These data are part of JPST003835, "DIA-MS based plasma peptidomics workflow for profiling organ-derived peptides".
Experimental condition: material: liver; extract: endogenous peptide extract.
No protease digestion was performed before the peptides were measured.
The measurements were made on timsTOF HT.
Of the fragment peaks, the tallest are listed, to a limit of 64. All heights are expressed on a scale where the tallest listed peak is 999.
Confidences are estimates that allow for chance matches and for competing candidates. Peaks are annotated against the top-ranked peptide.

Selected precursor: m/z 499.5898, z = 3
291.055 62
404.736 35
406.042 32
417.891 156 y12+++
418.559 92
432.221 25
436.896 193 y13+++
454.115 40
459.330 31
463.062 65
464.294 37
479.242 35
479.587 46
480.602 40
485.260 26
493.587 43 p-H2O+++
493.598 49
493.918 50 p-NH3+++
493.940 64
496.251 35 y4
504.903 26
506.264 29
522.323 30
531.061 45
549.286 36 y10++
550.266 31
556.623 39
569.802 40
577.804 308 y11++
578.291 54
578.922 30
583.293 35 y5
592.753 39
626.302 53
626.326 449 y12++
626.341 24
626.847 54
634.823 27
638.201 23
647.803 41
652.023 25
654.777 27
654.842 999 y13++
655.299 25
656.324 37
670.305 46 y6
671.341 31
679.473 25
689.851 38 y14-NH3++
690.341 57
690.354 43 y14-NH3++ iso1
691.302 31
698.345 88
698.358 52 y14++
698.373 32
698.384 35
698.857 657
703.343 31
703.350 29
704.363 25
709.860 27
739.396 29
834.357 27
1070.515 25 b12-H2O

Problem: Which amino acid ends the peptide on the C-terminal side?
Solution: R, arginine.

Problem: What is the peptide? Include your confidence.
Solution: TSGPGARISSSSFSR - 0.99